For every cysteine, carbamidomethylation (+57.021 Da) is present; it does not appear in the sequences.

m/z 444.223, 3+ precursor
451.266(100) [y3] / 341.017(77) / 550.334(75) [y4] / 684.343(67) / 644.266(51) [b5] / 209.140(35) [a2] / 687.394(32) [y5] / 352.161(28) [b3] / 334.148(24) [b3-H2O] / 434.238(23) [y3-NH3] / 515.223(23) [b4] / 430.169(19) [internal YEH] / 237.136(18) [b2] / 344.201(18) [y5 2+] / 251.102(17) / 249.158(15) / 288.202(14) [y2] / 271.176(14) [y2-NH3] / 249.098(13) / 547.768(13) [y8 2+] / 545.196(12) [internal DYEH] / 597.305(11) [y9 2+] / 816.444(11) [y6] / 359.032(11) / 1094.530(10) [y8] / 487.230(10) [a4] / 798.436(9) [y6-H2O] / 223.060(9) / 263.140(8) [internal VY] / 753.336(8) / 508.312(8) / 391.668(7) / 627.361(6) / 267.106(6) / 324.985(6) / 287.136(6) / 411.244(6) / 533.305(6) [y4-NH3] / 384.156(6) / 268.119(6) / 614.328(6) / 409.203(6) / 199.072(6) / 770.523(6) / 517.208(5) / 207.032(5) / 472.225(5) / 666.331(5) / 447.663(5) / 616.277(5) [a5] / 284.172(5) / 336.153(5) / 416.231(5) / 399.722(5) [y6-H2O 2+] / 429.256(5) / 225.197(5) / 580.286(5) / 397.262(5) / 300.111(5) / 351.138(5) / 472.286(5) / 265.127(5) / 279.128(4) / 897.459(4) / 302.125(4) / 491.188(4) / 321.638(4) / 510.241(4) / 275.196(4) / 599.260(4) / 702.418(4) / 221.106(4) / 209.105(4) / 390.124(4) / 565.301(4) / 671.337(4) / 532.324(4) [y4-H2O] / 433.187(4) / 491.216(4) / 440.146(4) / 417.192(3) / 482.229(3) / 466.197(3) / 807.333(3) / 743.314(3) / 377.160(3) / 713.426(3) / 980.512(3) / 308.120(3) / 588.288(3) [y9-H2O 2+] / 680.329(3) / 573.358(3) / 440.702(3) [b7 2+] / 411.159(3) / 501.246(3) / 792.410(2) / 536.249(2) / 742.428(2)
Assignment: HVDYEHVYLR
ID confidence: near certain
Mods: none | Formula: C61H87N17O17 | Calculated monoisotopic mass: 1329.6466 Da | Matched intensity: 54% | Neutral mass: 1329.647 Da

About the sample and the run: Source species: Arabidopsis thaliana. Sample details: extract: IgG bead affinity purification, in-gel tryptic digest. Digestion enzyme: trypsin. The instrument used was maXis.